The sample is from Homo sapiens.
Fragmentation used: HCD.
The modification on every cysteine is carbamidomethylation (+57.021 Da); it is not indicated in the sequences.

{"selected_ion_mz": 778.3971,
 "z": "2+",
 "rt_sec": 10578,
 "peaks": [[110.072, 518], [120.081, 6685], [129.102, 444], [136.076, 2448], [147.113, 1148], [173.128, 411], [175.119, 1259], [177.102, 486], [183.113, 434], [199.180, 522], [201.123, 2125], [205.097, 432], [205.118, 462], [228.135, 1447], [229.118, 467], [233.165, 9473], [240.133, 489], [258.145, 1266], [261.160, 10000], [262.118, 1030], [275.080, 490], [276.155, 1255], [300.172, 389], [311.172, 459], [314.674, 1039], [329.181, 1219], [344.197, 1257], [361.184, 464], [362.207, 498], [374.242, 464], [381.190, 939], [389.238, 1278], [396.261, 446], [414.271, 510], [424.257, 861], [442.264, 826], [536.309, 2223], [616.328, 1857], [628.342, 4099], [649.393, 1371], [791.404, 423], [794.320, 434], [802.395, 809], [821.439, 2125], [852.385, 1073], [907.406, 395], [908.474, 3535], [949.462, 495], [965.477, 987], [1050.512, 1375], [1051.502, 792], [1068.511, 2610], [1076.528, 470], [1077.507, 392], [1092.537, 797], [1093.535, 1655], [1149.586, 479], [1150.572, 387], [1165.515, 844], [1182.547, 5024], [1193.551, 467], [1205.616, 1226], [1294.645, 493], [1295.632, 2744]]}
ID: FLINCSGDIFLEK (0.99)
Theoretical neutral mass: 1554.7752 Da | Source protein: AP-3 complex subunit mu-1 (AP3M1, Q9Y2T2) | Order not fixed by the main ion series: F1-L2, G7-D8
Fragment annotation: y_1 (147.113) | y_2 (276.155) | y_3 (389.238) | y_4 (536.309) | y_5 (649.393) | y_7 (821.439) | y_8 (908.474) | y_9 (1068.511) | y_10 (1182.547) | y_11 (1295.632) | b_2 (261.160) | b_3 (374.242) | b_8 (907.406) | y_1-H2O (129.102) | y_2-H2O (258.145) | y_10-NH3 (1165.515) | a_2 (233.165) | internal DI-CO (201.123) | internal IN (228.135) | internal DI (229.118) | internal NC (275.080) | imm F (120.081)